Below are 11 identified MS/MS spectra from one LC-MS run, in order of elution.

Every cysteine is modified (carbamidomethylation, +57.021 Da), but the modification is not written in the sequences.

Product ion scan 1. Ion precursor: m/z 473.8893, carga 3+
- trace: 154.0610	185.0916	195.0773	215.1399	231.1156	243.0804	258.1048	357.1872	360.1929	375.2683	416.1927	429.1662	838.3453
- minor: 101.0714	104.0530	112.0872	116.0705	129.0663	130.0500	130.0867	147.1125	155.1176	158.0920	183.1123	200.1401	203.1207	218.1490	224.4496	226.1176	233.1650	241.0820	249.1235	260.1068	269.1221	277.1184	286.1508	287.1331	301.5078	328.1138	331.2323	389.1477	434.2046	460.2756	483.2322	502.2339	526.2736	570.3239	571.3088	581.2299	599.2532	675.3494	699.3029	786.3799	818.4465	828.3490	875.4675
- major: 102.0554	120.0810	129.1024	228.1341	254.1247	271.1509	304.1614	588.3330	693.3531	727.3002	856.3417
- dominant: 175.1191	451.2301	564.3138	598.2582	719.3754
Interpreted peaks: 451.2301: y3; 175.1191: y1; 564.3138: y4; 598.2582: b5; 120.0810: imm. F; 102.0554: imm. E; 856.3417: b7; 727.3002: b6; 304.1614: y2; 254.1247: b2-NH3; 271.1509: b2; 693.3531: y5; 828.3490: a7; 483.2322: b4; 328.1138: internal-PDD; 277.1184: internal-FE; 581.2299: b5-NH3; 249.1235: internal-FE-CO; 158.0920: y1-NH3; 675.3494: y5-H2O; 699.3029: a6; 434.2046: y3-NH3; 286.1508: y2-H2O; 287.1331: y2-NH3; 112.0872: imm. R-NH3; 226.1176: y3 2+
Proposed peptides:
* NRPDDEELFER (0.99)
Mass error: +2.4 ppm | Matched intensity: 60% | Bonds covered: 8 of 10

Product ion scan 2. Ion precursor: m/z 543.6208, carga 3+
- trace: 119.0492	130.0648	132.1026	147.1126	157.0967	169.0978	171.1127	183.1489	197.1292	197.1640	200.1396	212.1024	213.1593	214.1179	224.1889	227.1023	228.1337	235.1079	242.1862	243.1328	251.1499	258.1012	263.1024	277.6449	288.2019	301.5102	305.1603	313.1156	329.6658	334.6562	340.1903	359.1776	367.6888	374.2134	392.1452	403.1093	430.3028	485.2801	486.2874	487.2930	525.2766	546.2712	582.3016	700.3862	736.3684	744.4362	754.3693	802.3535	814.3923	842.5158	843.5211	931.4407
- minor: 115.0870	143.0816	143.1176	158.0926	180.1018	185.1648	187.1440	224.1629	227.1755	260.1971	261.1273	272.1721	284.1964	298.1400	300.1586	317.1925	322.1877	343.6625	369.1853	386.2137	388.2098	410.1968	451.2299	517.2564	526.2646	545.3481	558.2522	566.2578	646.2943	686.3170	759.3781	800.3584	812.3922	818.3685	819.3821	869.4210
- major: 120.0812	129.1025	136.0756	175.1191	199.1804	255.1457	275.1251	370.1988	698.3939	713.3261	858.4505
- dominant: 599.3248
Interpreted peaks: 599.3248: y6; 698.3939: y7; 175.1191: y1; 255.1457: y2-NH3; 818.3685: b8; 272.1721: y2; 261.1273: b2; 369.1853: y3-NH3; 386.2137: y3; 800.3584: b8-H2O; 158.0926: y1-NH3; 686.3170: b7-H2O; 525.2766: y5-NH3; 754.3693: b8-CH4SO; 197.1292: b2-CH4SO; 374.2134: b3; 214.1179: internal-VGG; 582.3016: y6-NH3; 485.2801: y4; 931.4407: b9
Proposed peptides:
* LM(+15.99)LGDGTNIVGGVNPR (0.99)
Mass error: +3.3 ppm | Matched intensity: 33% | Bonds covered: 9 of 15 | Protein: Succinate--CoA ligase [ADP-forming] subunit alpha (sucD, A0ABY6IDA1)
Probable second peptide in the scan: HHLPNYGVFDEFR, 3+, precursor 544.27. Ions: 275.1251: b2; 322.1877: y2; 388.2098: b3; 451.2299: y3; 566.2578: y4; 713.3261: y5; 812.3922: y6

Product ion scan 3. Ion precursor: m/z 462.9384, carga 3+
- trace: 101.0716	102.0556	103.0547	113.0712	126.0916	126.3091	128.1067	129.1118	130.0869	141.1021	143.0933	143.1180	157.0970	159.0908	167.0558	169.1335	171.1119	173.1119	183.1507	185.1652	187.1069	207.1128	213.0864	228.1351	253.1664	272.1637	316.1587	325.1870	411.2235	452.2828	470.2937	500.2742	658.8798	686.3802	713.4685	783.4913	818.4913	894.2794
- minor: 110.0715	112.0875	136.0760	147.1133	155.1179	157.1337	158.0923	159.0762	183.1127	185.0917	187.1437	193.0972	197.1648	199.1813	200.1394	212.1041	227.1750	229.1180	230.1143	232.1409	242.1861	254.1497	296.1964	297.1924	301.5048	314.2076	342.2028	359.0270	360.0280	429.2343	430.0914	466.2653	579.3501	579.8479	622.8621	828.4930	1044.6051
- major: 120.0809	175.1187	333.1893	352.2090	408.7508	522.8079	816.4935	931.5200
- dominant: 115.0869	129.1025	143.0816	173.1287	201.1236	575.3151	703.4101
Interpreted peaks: 575.3151: y5; 115.0869: a2; 173.1287: internal-SL-CO; 201.1236: internal-SL; 703.4101: y6; 143.0816: b2; 931.5200: y8; 522.8079: y9 2+; 816.4935: y7; 333.1893: y3; 175.1187: y1; 352.2090: y6 2+; 408.7508: y7 2+; 1044.6051: y9; 429.2343: internal-SLLD; 466.2653: y8 2+; 622.8621: y11 2+; 230.1143: b3; 212.1041: b3-H2O; 342.2028: internal-LLD; 199.1813: internal-LL-CO; 229.1180: internal-LD; 183.1127: internal-SL-H2O; 314.2076: internal-SLL; 242.1861: internal-IK; 159.0762: internal-AS; 579.8479: y10 2+ iso1; 296.1964: internal-SLL-H2O; 227.1750: internal-LL; 158.0923: y1-NH3; 232.1409: y2; 112.0875: imm. R-NH3; 579.3501: y10 2+; 316.1587: y3-NH3; 325.1870: b4-H2O; 102.0556: imm. E; 686.3802: y6-NH3
Proposed peptides:
* AASLLDIKLETGR (0.99)
Mass error: +4.0 ppm | Matched intensity: 70% | Bonds covered: 10 of 12 | Protein: Pseudouridine synthase (OGH68_09040, A0ABY6I3R6)

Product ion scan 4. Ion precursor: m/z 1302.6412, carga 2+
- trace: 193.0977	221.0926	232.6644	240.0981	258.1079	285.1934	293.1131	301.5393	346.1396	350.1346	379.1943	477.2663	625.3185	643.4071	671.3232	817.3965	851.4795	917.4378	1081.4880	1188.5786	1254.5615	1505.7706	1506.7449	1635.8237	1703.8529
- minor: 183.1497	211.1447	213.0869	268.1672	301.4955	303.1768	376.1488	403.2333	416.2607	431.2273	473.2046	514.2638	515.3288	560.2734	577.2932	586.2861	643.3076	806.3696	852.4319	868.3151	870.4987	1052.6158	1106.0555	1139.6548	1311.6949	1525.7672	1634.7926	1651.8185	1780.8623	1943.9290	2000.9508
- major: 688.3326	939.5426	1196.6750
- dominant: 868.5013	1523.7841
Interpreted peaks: 868.5013: y7; 1523.7841: y14; 1196.6750: y11; 939.5426: y8; 688.3326: internal-PLGYEQ; 560.2734: internal-PLGYE; 416.2607: y3; 183.1497: internal-PL-CO; 268.1672: internal-PLG; 303.1768: y2; 1052.6158: y9; 1780.8623: y16; 643.3076: b6-H2O; 431.2273: internal-YPLG; 1634.7926: y15-NH3; 1311.6949: y12; 515.3288: y4; 1651.8185: y15; 1106.0555: y20 2+; 2000.9508: y18; 473.2046: b4-H2O; 806.3696: b7-H2O; 1139.6548: y10; 211.1447: internal-PL; 213.0869: b2-H2O; 1943.9290: y17; 376.1488: b3-H2O; 586.2861: b5-H2O; 851.4795: y7-NH3; 293.1131: internal-YE; 193.0977: internal-GY-CO; 221.0926: internal-GY; 1506.7449: y14-NH3; 258.1079: internal-EQ; 1081.4880: b9; 350.1346: internal-GYE; 240.0981: internal-EQ-H2O; 1505.7706: y14-H2O
Proposed peptides:
* ETYPLGYEQPDDGSLAPQQVIQR (0.99)
Mass error: +6.7 ppm | Matched intensity: 81% | Bonds covered: 15 of 22

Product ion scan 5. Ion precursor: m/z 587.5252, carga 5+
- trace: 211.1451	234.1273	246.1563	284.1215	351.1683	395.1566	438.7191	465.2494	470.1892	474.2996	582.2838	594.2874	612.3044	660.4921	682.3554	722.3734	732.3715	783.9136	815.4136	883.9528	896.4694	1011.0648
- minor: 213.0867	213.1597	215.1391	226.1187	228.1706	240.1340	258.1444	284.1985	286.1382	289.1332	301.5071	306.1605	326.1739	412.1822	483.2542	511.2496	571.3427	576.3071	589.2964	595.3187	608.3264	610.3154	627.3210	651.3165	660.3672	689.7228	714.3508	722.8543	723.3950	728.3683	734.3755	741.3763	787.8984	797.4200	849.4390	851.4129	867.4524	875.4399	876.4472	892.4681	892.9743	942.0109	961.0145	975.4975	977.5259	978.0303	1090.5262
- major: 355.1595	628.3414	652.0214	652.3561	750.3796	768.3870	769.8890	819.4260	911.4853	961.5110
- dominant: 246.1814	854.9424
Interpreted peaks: 246.1814: y2; 652.3561: y18 3+ iso1; 750.3796: b7-H2O; 652.0214: y18 3+; 355.1595: internal-PQE; 768.3870: b7; 628.3414: y17 3+; 689.7228: y19 3+; 511.2496: internal-PQEGV; 595.3187: y16 3+; 892.9743: y16 2+ iso1; 867.4524: b8; 849.4390: b8-H2O; 610.3154: internal-PQEGVV; 240.1340: b2-H2O; 978.0303: y18 2+ iso1; 412.1822: internal-PQEG; 228.1706: y2-H2O; 483.2542: b4; 892.4681: y16 2+; 651.3165: b6-H2O; 571.3427: y5; 977.5259: y18 2+; 942.0109: y17 2+; 258.1444: b2; 284.1985: internal-VLA; 286.1382: internal-EGV; 576.3071: y15 3+; 474.2996: y4; 883.9528: y16-NH3 2+; 594.2874: b5-H2O; 612.3044: b5; 465.2494: b4-H2O
Proposed peptides:
* EKPQEGVVLAVGPGRFENGERLPLDVK (0.90)
Mass error: +4.3 ppm | Matched intensity: 49% | Bonds covered: 12 of 26 | Protein: Co-chaperonin GroES (groES, A0ABY6IA13)

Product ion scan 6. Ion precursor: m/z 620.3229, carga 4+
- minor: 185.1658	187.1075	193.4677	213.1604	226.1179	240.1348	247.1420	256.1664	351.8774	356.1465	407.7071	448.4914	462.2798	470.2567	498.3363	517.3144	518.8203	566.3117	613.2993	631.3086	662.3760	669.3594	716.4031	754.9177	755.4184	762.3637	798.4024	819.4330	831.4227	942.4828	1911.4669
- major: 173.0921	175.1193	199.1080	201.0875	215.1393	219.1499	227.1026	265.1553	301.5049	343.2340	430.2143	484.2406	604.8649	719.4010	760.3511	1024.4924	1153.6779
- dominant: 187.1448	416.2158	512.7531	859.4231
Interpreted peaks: 604.8649: y11 2+; 219.1499: a2; 175.1193: y1; 719.4010: y13 2+; 819.4330: y15 2+; 755.4184: y14 2+ iso1; 662.3760: y12 2+; 518.8203: y9 2+; 754.9177: y14 2+; 247.1420: b2; 462.2798: y8 2+
Proposed peptides:
* VFFTTSGTEANDTALLLATGHRR (0.90)
Mass error: -1.5 ppm | Matched intensity: 18% | Bonds covered: 9 of 22 | Protein: alanine--glyoxylate transaminase (OGH68_30780, A0ABY6IHV4)

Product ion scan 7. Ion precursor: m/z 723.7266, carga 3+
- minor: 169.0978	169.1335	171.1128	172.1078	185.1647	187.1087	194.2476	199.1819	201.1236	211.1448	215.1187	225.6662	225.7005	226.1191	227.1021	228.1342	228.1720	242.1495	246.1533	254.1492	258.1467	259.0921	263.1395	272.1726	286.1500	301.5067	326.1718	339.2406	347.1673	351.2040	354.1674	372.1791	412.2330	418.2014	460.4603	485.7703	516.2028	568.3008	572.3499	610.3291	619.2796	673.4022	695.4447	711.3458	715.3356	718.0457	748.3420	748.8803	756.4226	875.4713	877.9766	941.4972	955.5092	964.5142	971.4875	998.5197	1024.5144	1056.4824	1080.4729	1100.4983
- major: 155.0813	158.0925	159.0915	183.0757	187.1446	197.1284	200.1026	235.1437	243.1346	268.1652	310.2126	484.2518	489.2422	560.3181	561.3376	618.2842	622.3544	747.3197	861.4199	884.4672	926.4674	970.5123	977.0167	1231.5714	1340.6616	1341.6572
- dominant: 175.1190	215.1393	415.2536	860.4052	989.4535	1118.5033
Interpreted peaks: 175.1190: y1; 415.2536: y8 2+; 200.1026: b2; 977.0167: y17-NH3 2+; 1341.6572: b11 iso1; 183.0757: b2-NH3; 1340.6616: b11; 560.3181: y6; 158.0925: y1-NH3; 884.4672: b15 2+; 159.0915: imm. W; 622.3544: y11 2+; 926.4674: b8; 718.0457: precursor-NH3 3+; 673.4022: y7; 756.4226: y13-NH3 2+; 941.4972: y16-NH3 2+; 748.8803: b12 2+; 875.4713: b15-H2O 2+; 228.1342: internal-VAG; 286.1500: y3-NH3; 172.1078: a2; 258.1467: internal-GTV
Proposed peptides:
* AQAQLEREWLDRLGTVAGR (0.90)
Mass error: +6.0 ppm | Matched intensity: 29% | Bonds covered: 7 of 18 | Protein: Insulinase family protein (OGH68_27895, A0ABY6ID21)

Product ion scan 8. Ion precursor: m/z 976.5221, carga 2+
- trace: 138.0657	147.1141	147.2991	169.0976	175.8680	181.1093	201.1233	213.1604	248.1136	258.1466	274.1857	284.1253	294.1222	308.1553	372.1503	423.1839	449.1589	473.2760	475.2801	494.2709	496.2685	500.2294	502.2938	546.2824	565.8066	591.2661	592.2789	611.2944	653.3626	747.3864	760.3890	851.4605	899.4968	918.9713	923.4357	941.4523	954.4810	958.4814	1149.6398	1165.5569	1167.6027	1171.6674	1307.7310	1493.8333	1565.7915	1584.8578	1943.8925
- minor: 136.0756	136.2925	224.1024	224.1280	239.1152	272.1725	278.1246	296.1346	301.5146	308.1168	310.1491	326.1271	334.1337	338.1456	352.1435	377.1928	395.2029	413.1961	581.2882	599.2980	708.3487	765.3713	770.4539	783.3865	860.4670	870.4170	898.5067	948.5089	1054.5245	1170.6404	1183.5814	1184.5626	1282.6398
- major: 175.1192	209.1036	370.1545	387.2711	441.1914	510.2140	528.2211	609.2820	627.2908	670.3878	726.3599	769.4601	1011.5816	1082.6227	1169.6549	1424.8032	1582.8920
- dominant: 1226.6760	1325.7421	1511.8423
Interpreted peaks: 1226.6760: y12; 1325.7421: y13; 1511.8423: y15; 670.3878: y6; 387.2711: y3; 609.2820: b6-H2O; 370.1545: b3; 441.1914: b4; 175.1192: y1; 209.1036: internal-HA; 528.2211: b5; 627.2908: b6; 1169.6549: y11; 1424.8032: y14; 1582.8920: y16; 769.4601: y7; 1011.5816: y9; 1082.6227: y10; 510.2140: b5-H2O; 726.3599: b7; 352.1435: b3-H2O; 898.5067: y8; 413.1961: a4; 599.2980: a6; 1282.6398: b13; 296.1346: internal-HAS; 708.3487: b7-H2O; 1183.5814: b12; 860.4670: y17 2+; 783.3865: b8; 395.2029: internal-HASV; 870.4170: b9; 1054.5245: b11; 239.1152: internal-TH; 278.1246: internal-HAS-H2O; 310.1491: internal-THA; 765.3713: b8-H2O; 502.2938: y4; 500.2294: a5; 941.4523: b10; 923.4357: b10-H2O; 851.4605: y17-H2O 2+; 653.3626: y6-NH3; 181.1093: internal-HA-CO; 1493.8333: y15-H2O; 274.1857: y2; 169.0976: internal-PA; 423.1839: b4-H2O; 284.1253: internal-PAD; 1307.7310: y13-H2O; 1165.5569: b12-H2O; 258.1466: internal-ASV; 213.1604: internal-LV
Proposed peptides:
* MTHASVVGSALEVPADLVR (0.99)
Mass error: +5.1 ppm | Matched intensity: 80% | Bonds covered: 16 of 18 | Protein: Cystathionine gamma-synthase (OGH68_23175, A0ABY6ID04)

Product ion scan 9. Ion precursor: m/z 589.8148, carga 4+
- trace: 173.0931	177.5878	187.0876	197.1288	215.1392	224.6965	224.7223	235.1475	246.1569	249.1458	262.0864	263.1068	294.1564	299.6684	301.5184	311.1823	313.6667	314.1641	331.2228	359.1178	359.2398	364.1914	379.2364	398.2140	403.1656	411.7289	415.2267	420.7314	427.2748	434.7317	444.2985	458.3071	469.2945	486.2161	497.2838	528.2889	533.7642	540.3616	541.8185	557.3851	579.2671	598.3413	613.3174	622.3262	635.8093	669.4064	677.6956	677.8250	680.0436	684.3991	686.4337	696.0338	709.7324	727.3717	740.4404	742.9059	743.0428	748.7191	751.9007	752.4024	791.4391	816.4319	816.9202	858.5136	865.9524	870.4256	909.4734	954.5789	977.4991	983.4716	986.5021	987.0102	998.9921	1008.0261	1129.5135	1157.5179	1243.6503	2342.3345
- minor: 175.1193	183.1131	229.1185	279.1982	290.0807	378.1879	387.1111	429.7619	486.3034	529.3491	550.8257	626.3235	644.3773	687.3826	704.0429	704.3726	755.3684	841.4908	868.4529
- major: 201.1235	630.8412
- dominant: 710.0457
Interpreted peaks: 710.0457: y18 3+; 630.8412: y10 2+; 201.1235: a2; 175.1193: y1; 229.1185: b2; 486.3034: y8 2+; 550.8257: y9 2+; 687.3826: y11 2+; 626.3235: b6; 841.4908: y7-NH3; 429.7619: y7 2+; 290.0807: internal-CE; 279.1982: y4 2+; 752.4024: y12 2+ iso1; 909.4734: y15 2+; 669.4064: y5-NH3; 751.9007: y12 2+; 313.6667: b6 2+; 677.6956: y17 3+; 311.1823: internal-PGR; 379.2364: y6 2+; 497.2838: internal-PGRSV; 740.4404: y6-NH3; 540.3616: y4-NH3; 816.4319: y13 2+; 403.1656: internal-ELC; 865.9524: y14 2+; 858.5136: y7; 541.8185: y9-H2O 2+; 742.9059: y12-H2O 2+; 954.5789: y8-NH3; 398.2140: internal-PGRS; 427.2748: y3-NH3; 262.0864: internal-CE-CO; 622.3262: y10-NH3 2+; 197.1288: internal-LT-H2O; 331.2228: y2; 983.4716: b9; 1243.6503: y10-NH3; 215.1392: internal-LT; 557.3851: y4; 686.4337: y5; 173.0931: internal-TA; 444.2985: y3
Proposed peptides:
* IDPGRSVEELCELTAELLRR (0.99)
Mass error: +3.6 ppm | Matched intensity: 63% | Bonds covered: 17 of 19

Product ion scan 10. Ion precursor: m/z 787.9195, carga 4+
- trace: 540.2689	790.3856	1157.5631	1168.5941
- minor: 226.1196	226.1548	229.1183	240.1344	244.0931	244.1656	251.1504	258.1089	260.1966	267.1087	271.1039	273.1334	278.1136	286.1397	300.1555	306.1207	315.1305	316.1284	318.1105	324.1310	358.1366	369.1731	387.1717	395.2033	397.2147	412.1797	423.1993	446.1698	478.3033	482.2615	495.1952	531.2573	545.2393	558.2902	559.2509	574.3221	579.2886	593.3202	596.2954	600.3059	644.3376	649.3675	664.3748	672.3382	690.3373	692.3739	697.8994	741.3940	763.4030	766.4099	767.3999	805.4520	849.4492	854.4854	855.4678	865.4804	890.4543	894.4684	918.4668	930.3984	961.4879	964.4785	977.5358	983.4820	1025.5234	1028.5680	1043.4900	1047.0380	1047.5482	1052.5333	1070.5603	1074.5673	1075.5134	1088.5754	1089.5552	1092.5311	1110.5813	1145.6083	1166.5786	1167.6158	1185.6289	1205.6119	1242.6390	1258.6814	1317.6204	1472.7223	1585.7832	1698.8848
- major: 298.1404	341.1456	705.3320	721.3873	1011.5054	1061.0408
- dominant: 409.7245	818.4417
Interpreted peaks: 818.4417: y8; 409.7245: y8 2+; 1061.0408: b19 2+; 1011.5054: b18 2+; 721.3873: y7; 341.1456: internal-PGAD; 559.2509: internal-PGADAF; 1028.5680: y10; 854.4854: b7; 1698.8848: b15; 593.3202: y5; 423.1993: internal-HEGV; 478.3033: y4; 741.3940: b6; 1052.5333: b9-H2O; 1070.5603: b9; 258.1089: internal-ADA; 664.3748: y6; 315.1305: internal-GADA; 1088.5754: y21-H2O 2+; 918.4668: b16 2+; 260.1966: y2; 324.1310: internal-HEG; 226.1548: b2; 894.4684: y25 3+; 244.0931: internal-GAD; 226.1196: internal-PGA; 1205.6119: b22-H2O 2+; 1585.7832: b14; 306.1207: internal-HEG-H2O; 1472.7223: b13
Proposed peptides:
* KPIESWLTDMDGVLIHEGVPIPGADAFIK (0.99)
Mass error: +5.5 ppm | Matched intensity: 47% | Bonds covered: 17 of 28 | Protein: HAD-IIA family hydrolase (OGH68_12920, A0ABY6I5M6)
Probable second peptide in the scan: GDITLEEAEQALQDFQGQLEK, 3+, precursor 788.05. Ions: 286.1397: b3; 574.3221: y5; 849.4492: y7; 964.4785: y8; 1092.5311: y9

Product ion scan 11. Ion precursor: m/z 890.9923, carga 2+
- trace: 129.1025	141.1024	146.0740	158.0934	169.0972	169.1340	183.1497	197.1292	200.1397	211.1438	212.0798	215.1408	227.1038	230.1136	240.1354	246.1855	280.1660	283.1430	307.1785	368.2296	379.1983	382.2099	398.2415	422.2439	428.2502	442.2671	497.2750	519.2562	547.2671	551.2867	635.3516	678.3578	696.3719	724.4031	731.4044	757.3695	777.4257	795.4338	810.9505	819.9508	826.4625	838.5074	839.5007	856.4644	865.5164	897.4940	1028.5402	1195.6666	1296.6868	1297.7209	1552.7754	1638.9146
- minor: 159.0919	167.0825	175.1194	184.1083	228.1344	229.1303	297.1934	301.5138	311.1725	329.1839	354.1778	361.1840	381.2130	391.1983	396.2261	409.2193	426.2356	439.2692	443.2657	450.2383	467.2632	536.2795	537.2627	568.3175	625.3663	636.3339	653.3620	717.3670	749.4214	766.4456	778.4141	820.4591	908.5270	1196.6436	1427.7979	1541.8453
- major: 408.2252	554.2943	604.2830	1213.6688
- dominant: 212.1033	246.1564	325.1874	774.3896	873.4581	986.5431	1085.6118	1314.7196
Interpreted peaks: 246.1564: y2; 212.1033: internal-PN; 774.3896: y7; 986.5431: y9; 1314.7196: y12; 873.4581: y8; 325.1874: internal-PNL; 1085.6118: y10; 1213.6688: y11; 604.2830: y5; 554.2943: internal-PNLTQ; 426.2356: internal-PNLT; 175.1194: y1; 1427.7979: y13; 653.3620: internal-PNLTQV; 229.1303: y2-NH3; 717.3670: y6; 1196.6436: y11-NH3; 184.1083: internal-PN-CO; 467.2632: b5; 228.1344: internal-NL; 439.2692: a5; 396.2261: internal-APNL; 1541.8453: y14; 361.1840: y3; 159.0919: imm. W; 311.1725: internal-NLT-H2O; 568.3175: b6; 329.1839: internal-NLT; 820.4591: y15 2+ iso1; 354.1778: b4; 908.5270: b9; 450.2383: b5-NH3; 778.4141: b8-NH3; 547.2671: y4; 1195.6666: y11-H2O; 158.0934: y1-NH3; 200.1397: internal-NL-CO; 819.9508: y15 2+; 442.2671: internal-LTQV; 169.0972: internal-AP; 551.2867: b6-NH3; 795.4338: b8; 230.1136: internal-TQ; 215.1408: internal-LT; 240.1354: b3; 757.3695: y7-NH3; 810.9505: y15-H2O 2+; 1638.9146: y15; 197.1292: internal-LT-H2O; 283.1430: internal-APN; 1296.6868: y12-H2O; 678.3578: b7-H2O; 141.1024: internal-AP-CO; 777.4257: b8-H2O; 696.3719: b7
Proposed peptides:
* AAPNLTQVLVGLGWDAR (0.99)
Mass error: +3.9 ppm | Matched intensity: 82% | Bonds covered: 15 of 16 | Protein: TerD family protein (OGH68_10695, A0ABY6I595)

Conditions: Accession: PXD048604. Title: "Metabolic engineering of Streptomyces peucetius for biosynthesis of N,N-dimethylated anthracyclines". The sample was prepared from Streptomyces peucetius subsp. caesius. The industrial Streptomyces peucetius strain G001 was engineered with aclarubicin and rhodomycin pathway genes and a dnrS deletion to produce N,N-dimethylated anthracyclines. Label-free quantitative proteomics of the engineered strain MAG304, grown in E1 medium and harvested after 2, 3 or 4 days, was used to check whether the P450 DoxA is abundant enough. Biomass lysed in SDS buffer, chloroform-methanol precipitation, RapiGest, DTT/iodoacetamide, trypsin digestion, StageTip C18 desalting; nanoLC (HSS T3 C18) on Q Exactive HF, positive DDA, MaxQuant LFQ. The sample was digested using trypsin. Which instrument and fragmentation? Q Exactive HF and HCD.